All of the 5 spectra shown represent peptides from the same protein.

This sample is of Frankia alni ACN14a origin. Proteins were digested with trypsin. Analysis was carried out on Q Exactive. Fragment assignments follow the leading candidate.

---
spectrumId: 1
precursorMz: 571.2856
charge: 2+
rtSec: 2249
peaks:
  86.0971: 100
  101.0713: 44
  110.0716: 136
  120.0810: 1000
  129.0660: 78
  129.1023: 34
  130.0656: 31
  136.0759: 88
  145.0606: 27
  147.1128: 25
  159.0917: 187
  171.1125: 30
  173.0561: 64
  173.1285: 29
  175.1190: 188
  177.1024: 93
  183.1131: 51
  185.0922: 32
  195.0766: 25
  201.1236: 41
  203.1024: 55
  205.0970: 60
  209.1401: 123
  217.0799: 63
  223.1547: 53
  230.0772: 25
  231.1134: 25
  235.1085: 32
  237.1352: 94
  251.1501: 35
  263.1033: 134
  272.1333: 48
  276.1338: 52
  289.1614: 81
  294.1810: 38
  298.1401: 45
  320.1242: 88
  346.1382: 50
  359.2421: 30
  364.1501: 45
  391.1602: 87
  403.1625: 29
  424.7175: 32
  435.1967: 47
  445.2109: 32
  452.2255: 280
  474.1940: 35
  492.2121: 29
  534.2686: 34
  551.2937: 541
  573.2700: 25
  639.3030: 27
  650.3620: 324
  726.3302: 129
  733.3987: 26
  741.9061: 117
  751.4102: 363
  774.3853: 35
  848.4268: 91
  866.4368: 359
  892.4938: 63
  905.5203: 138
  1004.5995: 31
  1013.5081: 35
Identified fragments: 175.1190 [y1] | 289.1614 [y2] | 452.2255 [y3] | 551.2937 [y4] | 650.3620 [y5] | 751.4102 [y6] | 866.4368 [y7] | 1013.5081 [y8] | 129.0660 [b2] | 276.1338 [b3] | 391.1602 [b4] | 492.2121 [b5] | 272.1333 [y2-NH3] | 435.1967 [y3-NH3] | 534.2686 [y4-NH3] | 733.3987 [y6-H2O] | 848.4268 [y7-H2O] | 424.7175 [y7-H2O 2+] | 474.1940 [b5-H2O] | 573.2700 [b6-H2O] | 101.0713 [a2] | 173.1285 [int. TV-CO] | 177.1024 [int. GF-CO] | 183.1131 [int. TV-H2O] | 201.1236 [int. TV] | 205.0970 [int. GF] | 217.0799 [int. DT] | 235.1085 [int. FD-CO] | 263.1033 [int. FD] | 320.1242 [int. GFD] | 346.1382 [int. FDT-H2O] | 364.1501 [int. FDT] | 120.0810 [imm(F)] | 136.0759 [imm(Y)]
Best match: AGFDTVVYNR, probability 0.99

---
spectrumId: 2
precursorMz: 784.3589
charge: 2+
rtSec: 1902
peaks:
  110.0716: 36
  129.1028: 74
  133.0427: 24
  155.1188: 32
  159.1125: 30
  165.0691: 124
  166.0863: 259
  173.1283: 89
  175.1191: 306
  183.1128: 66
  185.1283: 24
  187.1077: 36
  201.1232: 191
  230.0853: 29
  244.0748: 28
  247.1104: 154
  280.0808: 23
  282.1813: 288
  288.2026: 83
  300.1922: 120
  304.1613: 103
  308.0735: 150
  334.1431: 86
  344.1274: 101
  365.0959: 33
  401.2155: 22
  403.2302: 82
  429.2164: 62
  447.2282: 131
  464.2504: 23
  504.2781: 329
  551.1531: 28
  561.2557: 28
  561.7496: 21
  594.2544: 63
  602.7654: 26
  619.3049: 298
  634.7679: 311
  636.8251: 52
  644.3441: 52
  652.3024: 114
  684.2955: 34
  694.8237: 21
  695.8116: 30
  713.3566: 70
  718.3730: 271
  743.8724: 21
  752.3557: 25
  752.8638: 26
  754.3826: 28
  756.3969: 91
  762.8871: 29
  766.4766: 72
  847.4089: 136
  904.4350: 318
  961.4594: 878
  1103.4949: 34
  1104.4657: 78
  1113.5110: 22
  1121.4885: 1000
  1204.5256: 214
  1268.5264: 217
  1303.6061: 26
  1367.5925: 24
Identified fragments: 175.1191 [y1] | 304.1613 [y2] | 403.2302 [y3] | 504.2781 [y4] | 619.3049 [y5] | 718.3730 [y6] | 847.4089 [y7] | 904.4350 [y8] | 961.4594 [y9] | 1121.4885 [y10] | 1268.5264 [y11] | 634.7679 [y11 2+] | 1367.5925 [y12] | 684.2955 [y12 2+] | 201.1232 [b2] | 300.1922 [b3] | 447.2282 [b4] | 1104.4657 [y10-NH3] | 1204.5256 [y11-CH4SO] | 602.7654 [y11-CH4SO 2+] | 652.3024 [y12-CH4SO 2+] | 183.1128 [b2-H2O] | 282.1813 [b3-H2O] | 429.2164 [b4-H2O] | 173.1283 [a2] | 752.3557 [parent-CH4SO 2+] | 159.1125 [int. SV-CO] | 187.1077 [int. SV] | 247.1104 [int. VM[Oxidation]] | 280.0808 [int. M[Oxidation]C[Carbamidomethyl]-CO] | 308.0735 [int. M[Oxidation]C[Carbamidomethyl]] | 334.1431 [int. SVM[Oxidation]] | 365.0959 [int. M[Oxidation]C[Carbamidomethyl]G] | 133.0427 [imm(C(cam))] | 752.8638 [parent-CH4SO 2+ isotope]
Best match: LSVM[Oxidation]C[Carbamidomethyl]GGEVDTVER, probability 0.99

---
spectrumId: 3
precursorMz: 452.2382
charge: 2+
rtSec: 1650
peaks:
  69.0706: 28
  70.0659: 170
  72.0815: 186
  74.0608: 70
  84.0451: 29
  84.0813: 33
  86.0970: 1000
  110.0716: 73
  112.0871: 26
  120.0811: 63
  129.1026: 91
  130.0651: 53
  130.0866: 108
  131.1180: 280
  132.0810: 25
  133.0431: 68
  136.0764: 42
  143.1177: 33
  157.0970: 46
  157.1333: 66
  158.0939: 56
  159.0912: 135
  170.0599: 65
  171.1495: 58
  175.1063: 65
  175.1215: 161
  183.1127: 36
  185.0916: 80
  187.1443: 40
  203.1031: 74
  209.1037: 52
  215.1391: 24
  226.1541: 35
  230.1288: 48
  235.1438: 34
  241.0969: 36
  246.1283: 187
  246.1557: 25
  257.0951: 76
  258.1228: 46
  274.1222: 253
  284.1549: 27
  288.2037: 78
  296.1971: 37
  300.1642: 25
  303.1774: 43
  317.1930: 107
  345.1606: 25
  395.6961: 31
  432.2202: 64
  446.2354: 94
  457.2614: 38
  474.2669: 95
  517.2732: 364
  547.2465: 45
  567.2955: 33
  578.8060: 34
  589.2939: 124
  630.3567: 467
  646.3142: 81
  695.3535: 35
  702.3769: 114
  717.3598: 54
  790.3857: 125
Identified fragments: 175.1215 [y1] | 246.1557 [y2] | 317.1930 [y3] | 446.2354 [y4] | 517.2732 [y5] | 630.3567 [y6] | 790.3857 [y7] | 395.6961 [y7 2+] | 274.1222 [b2] | 158.0939 [y1-NH3] | 300.1642 [y3-NH3] | 246.1283 [a2] | 345.1606 [int. C[Carbamidomethyl]LA] | 84.0451 [imm(E-H2O)] | 86.0970 [imm(L/I)] | 112.0871 [imm(R-NH3)] | 133.0431 [imm(C(cam))]
Best match: IC[Carbamidomethyl]LAEAAR, probability 0.99
Likely interfering peptide: WAVDEGAR/2 at m/z 452.22, with 258.1228 [b2] | 303.1774 [y3] | 432.2202 [y4] | 547.2465 [y5] | 646.3142 [y6]

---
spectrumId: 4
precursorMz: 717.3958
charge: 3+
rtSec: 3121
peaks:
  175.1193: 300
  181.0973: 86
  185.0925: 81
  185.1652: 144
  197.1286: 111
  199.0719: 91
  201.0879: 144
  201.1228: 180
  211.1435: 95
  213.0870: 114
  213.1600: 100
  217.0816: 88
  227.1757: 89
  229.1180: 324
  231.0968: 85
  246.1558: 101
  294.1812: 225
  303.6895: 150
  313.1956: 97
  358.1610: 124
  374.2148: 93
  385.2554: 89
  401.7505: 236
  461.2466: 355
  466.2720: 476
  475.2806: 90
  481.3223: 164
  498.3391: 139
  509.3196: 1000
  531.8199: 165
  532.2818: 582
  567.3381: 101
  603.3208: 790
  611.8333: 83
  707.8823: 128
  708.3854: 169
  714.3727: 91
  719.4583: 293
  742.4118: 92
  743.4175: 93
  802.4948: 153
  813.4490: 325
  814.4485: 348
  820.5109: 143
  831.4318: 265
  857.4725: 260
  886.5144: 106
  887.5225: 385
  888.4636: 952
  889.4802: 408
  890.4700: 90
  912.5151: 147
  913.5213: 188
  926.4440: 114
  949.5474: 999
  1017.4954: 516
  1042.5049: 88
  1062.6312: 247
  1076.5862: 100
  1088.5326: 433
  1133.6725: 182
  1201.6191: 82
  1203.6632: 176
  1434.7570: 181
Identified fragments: 175.1193 [y1] | 246.1558 [y2] | 374.2148 [y3] | 461.2466 [y4] | 532.2818 [y5] | 603.3208 [y6] | 831.4318 [y8] | 1017.4954 [y10] | 1088.5326 [y11] | 1201.6191 [y12] | 313.1956 [b3] | 509.3196 [b5] | 303.6895 [b6 2+] | 719.4583 [b7] | 820.5109 [b8] | 949.5474 [b9] | 475.2806 [b9 2+] | 1062.6312 [b10] | 531.8199 [b10 2+] | 1133.6725 [b11] | 567.3381 [b11 2+] | 1434.7570 [b14] | 802.4948 [b8-H2O] | 401.7505 [b8-H2O 2+] | 466.2720 [b9-H2O 2+] | 481.3223 [a5] | 197.1286 [int. VP] | 201.0879 [int. AE] | 201.1228 [int. DL-CO] | 211.1435 [int. PL] | 213.0870 [int. TE-H2O] | 229.1180 [int. DL] | 231.0968 [int. TE] | 294.1812 [int. PVP]
Best match: RGVPVPLTELAEGDLAASQAR, probability 0.90

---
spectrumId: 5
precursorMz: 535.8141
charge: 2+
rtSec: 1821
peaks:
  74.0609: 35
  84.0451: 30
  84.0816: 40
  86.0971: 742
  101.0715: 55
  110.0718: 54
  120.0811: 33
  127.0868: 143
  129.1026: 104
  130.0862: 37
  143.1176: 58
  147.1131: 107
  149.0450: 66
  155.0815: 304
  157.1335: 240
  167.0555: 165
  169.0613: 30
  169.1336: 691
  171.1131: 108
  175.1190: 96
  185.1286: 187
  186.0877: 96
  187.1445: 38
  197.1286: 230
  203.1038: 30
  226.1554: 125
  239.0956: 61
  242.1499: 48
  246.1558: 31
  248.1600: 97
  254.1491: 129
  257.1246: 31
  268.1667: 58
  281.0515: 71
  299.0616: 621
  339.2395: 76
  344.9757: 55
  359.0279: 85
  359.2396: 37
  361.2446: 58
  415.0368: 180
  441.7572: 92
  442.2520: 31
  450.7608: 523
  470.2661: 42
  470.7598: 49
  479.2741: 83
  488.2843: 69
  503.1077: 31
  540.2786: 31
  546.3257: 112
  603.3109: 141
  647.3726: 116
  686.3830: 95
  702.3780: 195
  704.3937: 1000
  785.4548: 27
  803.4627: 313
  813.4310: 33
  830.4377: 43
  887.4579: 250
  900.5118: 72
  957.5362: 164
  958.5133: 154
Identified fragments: 147.1131 [y1] | 248.1600 [y2] | 361.2446 [y3] | 546.3257 [y5] | 647.3726 [y6] | 704.3937 [y7] | 803.4627 [y8] | 900.5118 [y9] | 450.7608 [y9 2+] | 957.5362 [y10] | 479.2741 [y10 2+] | 171.1131 [b2] | 268.1667 [b3] | 129.1026 [y1-H2O] | 130.0862 [y1-NH3] | 686.3830 [y7-H2O] | 785.4548 [y8-H2O] | 441.7572 [y9-H2O 2+] | 442.2520 [y9-NH3 2+] | 470.2661 [y10-H2O 2+] | 470.7598 [y10-NH3 2+] | 143.1176 [a2] | 127.0868 [int. GP-CO] | 155.0815 [int. GP] | 169.1336 [int. PV-CO] | 186.0877 [int. GQ] | 197.1286 [int. PV] | 242.1499 [int. QL] | 254.1491 [int. GPV] | 540.2786 [int. PVGTGQ] | 74.0609 [imm(T)] | 84.0451 [imm(Q-NH3)] | 84.0816 [imm(K-NH3)] | 86.0971 [imm(L/I)] | 101.0715 [imm(Q)]
Best match: IGPVGTGQLTK, probability 0.99

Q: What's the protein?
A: 3-hydroxyisobutyrate dehydrogenase (mmsB, Q0RCX7).

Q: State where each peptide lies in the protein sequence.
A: AGFDTVVYNR (22-31), LSVMCGGEVDTVER (133-146), IGPVGTGQLTK (161-171), ICLAEAAR (243-250), RGVPVPLTELAEGDLAASQAR (251-271).

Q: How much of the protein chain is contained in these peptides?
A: In residues: 64 of 313, or 20%.